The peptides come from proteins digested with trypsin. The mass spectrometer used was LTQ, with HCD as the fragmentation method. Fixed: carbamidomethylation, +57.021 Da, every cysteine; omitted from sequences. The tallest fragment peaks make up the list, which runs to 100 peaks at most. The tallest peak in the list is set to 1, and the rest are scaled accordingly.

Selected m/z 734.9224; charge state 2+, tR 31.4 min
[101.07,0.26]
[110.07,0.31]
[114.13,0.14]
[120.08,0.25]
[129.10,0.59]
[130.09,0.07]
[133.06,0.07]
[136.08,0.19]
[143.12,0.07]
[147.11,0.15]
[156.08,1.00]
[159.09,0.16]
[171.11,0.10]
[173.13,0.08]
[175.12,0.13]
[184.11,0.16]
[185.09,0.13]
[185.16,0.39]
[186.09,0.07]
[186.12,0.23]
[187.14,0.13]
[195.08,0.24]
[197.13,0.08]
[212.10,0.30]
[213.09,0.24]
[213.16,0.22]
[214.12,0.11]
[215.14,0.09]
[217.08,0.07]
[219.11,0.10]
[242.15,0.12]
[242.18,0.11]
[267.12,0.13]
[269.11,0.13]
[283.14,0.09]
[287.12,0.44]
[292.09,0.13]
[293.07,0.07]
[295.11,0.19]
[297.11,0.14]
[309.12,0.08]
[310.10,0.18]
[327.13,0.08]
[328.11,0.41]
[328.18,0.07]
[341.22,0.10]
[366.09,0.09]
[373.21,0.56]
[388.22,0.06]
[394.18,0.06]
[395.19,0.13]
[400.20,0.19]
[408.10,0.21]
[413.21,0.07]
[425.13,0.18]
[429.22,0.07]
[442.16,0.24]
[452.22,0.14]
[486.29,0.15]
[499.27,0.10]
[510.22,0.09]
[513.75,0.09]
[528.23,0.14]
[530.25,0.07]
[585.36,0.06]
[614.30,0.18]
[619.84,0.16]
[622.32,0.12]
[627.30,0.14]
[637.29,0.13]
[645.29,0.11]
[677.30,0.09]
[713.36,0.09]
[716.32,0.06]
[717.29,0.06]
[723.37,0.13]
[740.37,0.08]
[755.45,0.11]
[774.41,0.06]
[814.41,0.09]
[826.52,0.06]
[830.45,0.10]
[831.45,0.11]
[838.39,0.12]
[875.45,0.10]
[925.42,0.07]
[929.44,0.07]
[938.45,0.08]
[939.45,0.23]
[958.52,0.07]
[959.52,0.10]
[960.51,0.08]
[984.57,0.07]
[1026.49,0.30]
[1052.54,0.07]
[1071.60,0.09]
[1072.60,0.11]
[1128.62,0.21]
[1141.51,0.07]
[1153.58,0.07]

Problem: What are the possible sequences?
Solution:
  VLQGSGTAGIVLPEK | very high

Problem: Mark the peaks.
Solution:
* 147.11 = y1+
* 373.21 = y3+
* 486.29 = y4+
* 585.36 = y5+
* 984.57 = y10+
* 1071.60 = y11+
* 1128.62 = y12+
* 213.16 = b2+
* 341.22 = b3+
* 129.10 = y1-H2O+
* 130.09 = y1-NH3+
* 619.84 = y13-H2O++
* 185.16 = a2+
* 101.07 = immonium Q
* 1072.60 = y11+ M+1

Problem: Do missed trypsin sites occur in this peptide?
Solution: Zero.

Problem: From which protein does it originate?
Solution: (thale cress) hypothetical protein (AT9943_LOCUS613, A0A7G2DV64), residues 63 to 77 (shared; other genes: 3).

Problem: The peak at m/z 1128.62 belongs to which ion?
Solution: The ion y12+ gives the peak at m/z 1128.62; it corresponds to the last 12 residues (GSGTAGIVLPEK), charge 1+.